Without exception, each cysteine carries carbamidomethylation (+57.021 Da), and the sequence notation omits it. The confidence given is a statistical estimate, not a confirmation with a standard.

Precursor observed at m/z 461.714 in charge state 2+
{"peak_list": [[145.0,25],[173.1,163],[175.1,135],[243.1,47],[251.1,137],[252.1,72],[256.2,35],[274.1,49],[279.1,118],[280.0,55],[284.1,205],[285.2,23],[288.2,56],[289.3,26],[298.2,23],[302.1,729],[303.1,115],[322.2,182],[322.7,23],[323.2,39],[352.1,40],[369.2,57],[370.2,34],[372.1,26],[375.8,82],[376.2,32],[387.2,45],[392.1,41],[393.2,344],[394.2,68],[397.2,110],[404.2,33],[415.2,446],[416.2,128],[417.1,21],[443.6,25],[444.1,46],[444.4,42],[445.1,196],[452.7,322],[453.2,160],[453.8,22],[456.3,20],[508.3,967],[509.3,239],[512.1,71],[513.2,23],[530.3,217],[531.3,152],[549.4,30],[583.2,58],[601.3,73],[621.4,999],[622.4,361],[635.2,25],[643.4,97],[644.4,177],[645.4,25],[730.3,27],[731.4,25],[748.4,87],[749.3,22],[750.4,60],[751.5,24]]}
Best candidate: DGELDAFR
Probability: 99%
Mods: none
Elemental formula: C39H59N11O15
Monoisotopic mass: 921.4192 Da
Intensity explained: 75%
Protein's organism: Prymnesium parvum
Measured neutral mass: 921.413 Da
Order not shown by the fragments: D1-G2
Assigned peaks: {"145.0": "a2+", "173.1": "b2+", "175.1": "y1+", "274.1": "a3+", "284.1": "b3-H2O+", "302.1": "b3+", "322.2": "y2+", "375.8": "y6++", "387.2": "a4+", "393.2": "y3+", "394.2": "y3+ isotope", "397.2": "b4-H2O+", "415.2": "b4+", "416.2": "b4+ isotope", "452.7": "precursor-H2O++", "508.3": "y4+", "509.3": "y4+ isotope", "512.1": "b5-H2O+", "513.2": "b5-H2O+ isotope", "530.3": "b5+", "583.2": "b6-H2O+", "601.3": "b6+", "621.4": "y5+", "622.4": "y5+ isotope", "730.3": "b7-H2O+", "748.4": "b7+", "749.3": "b7+ isotope", "750.4": "y6+", "751.5": "y6+ isotope"}

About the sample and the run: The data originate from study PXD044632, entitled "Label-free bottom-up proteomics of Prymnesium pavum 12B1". The sample was taken from Prymnesium parvum. Recorded for this sample: strain: 12B1; material: lyophilized cell pellet; extract: tryptic peptides (urea/SDS lysate). Proteins were digested with trypsin. Instrument: Orbitrap Fusion, CID. Fragments were measured at unit resolution, so match them within 0.5 m/z.